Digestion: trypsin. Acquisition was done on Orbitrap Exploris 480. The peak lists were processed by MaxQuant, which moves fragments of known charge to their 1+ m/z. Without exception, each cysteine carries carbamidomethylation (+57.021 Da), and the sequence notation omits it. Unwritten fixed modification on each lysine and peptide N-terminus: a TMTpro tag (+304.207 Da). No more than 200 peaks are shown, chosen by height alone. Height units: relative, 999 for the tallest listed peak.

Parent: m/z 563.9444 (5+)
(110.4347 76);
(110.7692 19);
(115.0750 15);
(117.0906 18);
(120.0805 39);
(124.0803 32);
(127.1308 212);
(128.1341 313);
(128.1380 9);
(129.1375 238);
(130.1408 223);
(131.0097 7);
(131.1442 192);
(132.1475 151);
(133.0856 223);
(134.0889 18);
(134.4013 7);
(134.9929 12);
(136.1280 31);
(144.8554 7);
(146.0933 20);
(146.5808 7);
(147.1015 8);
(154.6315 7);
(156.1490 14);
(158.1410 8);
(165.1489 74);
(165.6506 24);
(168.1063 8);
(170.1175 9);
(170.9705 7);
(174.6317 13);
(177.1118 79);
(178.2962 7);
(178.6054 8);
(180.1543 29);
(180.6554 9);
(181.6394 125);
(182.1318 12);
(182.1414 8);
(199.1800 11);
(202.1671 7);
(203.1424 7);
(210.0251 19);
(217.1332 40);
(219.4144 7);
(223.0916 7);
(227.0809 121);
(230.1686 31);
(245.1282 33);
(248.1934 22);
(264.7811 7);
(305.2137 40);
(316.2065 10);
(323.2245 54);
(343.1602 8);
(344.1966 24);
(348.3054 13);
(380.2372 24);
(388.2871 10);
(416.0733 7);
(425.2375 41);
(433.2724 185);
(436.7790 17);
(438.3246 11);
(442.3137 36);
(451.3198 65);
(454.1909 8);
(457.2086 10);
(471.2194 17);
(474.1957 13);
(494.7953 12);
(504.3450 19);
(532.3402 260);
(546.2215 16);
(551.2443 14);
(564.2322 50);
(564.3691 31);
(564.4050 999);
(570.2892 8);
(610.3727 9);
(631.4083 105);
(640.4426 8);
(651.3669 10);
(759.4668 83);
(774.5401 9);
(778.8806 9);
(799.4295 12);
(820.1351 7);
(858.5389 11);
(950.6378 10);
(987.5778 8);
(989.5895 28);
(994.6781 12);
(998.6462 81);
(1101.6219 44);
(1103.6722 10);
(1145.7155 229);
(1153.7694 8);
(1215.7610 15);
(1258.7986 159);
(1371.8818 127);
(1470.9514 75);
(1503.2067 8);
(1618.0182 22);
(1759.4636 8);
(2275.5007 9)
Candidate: QVVQLDNPFVLLFDKK, probability 0.99
Modifications: only the fixed ones; Theoretical neutral mass: 2814.6829 Da; Bonds covered: 14 of 15; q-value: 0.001
What each peak is: y1 (451.3198); y2++ (442.3137); y3 (998.6462); y4 (1145.7155); y5 (1258.7986); y6 (1371.8818); y7 (1470.9514); y8 (1618.0182); y10+++ (610.3727); b1 (433.2724); b2 (532.3402); b3 (631.4083); b4 (759.4668); b6 (987.5778); b7 (1101.6219); a2 (504.3450); int PF-CO (217.1332); int PF (245.1282); int LDN (343.1602); int PFV (344.1966); int QLDN (471.2194); int DNPF (474.1957); imm. F (120.0805); intact tag (305.2137); reporter (127.1308); reporter (128.1341); reporter (128.1380); reporter (129.1375); reporter (130.1408); reporter (131.1442); reporter (132.1475)